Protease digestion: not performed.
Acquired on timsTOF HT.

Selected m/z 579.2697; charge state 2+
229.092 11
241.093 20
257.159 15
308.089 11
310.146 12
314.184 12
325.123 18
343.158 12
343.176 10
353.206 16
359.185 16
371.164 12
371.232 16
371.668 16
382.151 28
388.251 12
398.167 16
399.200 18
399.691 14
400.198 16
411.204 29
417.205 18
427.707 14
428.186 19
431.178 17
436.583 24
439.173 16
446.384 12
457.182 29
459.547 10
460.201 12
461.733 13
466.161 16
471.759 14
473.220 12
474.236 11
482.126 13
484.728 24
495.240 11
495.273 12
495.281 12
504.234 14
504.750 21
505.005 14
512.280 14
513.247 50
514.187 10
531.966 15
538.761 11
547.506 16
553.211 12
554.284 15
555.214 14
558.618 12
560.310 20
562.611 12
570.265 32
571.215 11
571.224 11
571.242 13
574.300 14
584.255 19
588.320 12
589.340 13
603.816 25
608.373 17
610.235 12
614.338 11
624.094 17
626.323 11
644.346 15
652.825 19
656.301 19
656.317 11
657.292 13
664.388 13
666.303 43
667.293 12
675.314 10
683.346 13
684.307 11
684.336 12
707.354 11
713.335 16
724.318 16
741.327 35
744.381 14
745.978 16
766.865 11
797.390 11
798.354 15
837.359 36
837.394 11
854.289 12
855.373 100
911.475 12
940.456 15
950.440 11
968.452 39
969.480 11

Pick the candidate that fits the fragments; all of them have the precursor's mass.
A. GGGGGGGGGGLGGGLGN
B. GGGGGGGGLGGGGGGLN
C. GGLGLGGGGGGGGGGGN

(A)

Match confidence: near certain, 99%
Annotation:
855.373 → b14
666.303 → b11-H2O
968.452 → b15
837.359 → b14-H2O
741.327 → b12
570.265 → parent-H2O²⁺
457.182 → b8
382.151 → b7-H2O
325.123 → b6-H2O
417.205 → y5
439.173 → b8-H2O
713.335 → a12
644.346 → y8
798.354 → b13
553.211 → b10-H2O
343.158 → y4-NH3
684.336 → y9-NH3
229.092 → b4
474.236 → y6
656.317 → a11
950.440 → b15-H2O
571.224 → b10
684.307 → b11